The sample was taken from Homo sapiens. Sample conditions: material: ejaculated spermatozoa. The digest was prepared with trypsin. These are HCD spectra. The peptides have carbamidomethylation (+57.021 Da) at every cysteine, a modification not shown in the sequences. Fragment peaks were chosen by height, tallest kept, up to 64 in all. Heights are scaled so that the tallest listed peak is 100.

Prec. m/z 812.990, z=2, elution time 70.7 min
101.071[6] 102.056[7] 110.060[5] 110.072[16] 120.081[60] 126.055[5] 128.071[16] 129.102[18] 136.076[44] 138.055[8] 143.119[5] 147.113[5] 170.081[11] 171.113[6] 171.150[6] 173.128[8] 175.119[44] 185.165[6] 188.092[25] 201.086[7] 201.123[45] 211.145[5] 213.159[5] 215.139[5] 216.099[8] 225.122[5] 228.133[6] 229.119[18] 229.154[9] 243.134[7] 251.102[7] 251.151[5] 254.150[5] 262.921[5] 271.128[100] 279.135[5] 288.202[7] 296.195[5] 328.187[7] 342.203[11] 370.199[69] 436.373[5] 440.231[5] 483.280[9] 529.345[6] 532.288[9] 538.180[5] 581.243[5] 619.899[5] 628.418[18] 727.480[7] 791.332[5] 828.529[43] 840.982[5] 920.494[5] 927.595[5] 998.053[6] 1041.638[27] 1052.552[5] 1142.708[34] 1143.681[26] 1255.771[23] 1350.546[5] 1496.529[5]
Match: (ac)-DIVLTNVTVVQLLR - 90%
Theoretical neutral mass: 1623.9560 Da
Share of listed intensity explained: 51%
Protein's organism: Homo sapiens
Neutral mass: 1623.965 Da
Stretches of unproven order: D1-I2, Q11-L12
Annotated peaks:
101.071[6](imm(Q)) 102.056[7](?) 110.060[5](?) 110.072[16](?) 120.081[60](?) 126.055[5](?) 128.071[16](?) 129.102[18](?) 136.076[44](?) 138.055[8](?) 143.119[5](?) 147.113[5](?) 170.081[11](?) 171.113[6](?) 171.150[6](?) 173.128[8](internal VT-CO) 175.119[44](y1) 185.165[6](internal IV-CO) 188.092[25](?) 201.086[7](?) 201.123[45](internal VT) 211.145[5](?) 213.159[5](internal IV) 215.139[5](internal LT) 216.099[8](internal TN) 225.122[5](?) 228.133[6](internal VQ) 229.119[18](?) 229.154[9](?) 243.134[7](a2) 251.102[7](?) 251.151[5](?) 254.150[5](?) 262.921[5](?) 271.128[100](b2) 279.135[5](?) 288.202[7](y2) 296.195[5](?) 328.187[7](?) 342.203[11](a3) 370.199[69](b3) 436.373[5](?) 440.231[5](?) 483.280[9](b4) 529.345[6](y4) 532.288[9](?) 538.180[5](?) 581.243[5](?) 619.899[5](?) 628.418[18](y5) 727.480[7](y6) 791.332[5](?) 828.529[43](y7) 840.982[5](?) 920.494[5](?) 927.595[5](y8) 998.053[6](?) 1041.638[27](y9) 1052.552[5](?) 1142.708[34](?) 1143.681[26](?) 1255.771[23](y11) 1350.546[5](?) 1496.529[5](?)